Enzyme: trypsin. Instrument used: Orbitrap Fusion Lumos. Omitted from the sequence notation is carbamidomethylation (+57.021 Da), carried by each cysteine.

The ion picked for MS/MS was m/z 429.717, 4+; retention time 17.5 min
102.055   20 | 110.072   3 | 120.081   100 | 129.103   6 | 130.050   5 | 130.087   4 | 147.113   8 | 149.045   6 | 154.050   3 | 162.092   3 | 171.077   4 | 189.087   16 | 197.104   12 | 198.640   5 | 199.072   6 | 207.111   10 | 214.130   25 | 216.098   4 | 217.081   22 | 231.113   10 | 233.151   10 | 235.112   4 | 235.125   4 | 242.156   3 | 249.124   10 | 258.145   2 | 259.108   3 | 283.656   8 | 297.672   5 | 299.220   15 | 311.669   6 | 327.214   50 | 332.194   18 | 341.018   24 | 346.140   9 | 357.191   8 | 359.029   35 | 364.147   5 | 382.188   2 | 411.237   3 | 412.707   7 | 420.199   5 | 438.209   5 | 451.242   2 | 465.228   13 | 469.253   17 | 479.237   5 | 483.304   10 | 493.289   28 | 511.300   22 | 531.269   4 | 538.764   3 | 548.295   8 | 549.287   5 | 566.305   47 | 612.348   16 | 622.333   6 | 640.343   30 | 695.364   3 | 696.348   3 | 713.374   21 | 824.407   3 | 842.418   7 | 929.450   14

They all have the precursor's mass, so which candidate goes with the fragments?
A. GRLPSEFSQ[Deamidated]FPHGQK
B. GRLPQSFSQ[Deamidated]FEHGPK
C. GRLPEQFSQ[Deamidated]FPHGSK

GRLPSEFSQ[Deamidated]FPHGQK, candidate A.

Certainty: 0.98
Identified fragments:
immonium E	102.055
immonium H	110.072
immonium F	120.081
y1-H2O	129.103
y1-NH3	130.087
y1	147.113
SE-CO internal	189.087
b2-NH3	197.104
SE-H2O internal	199.072
b2	214.130
SE internal	217.081
y2-NH3	258.145
y5++	283.656
a3	299.220
b6-H2O++	311.669
b3	327.214
y3	332.194
y6++	357.191
FPH internal	382.188
PHGQ internal	420.199
y4-H2O	451.242
y8++	465.228
y4	469.253
a5	483.304
b5-H2O	493.289
b5	511.300
y9++	538.764
y5	566.305
a6	612.348
b6-H2O	622.333
b6	640.343
y6-NH3	696.348
y6	713.374
y7	842.418
y8	929.450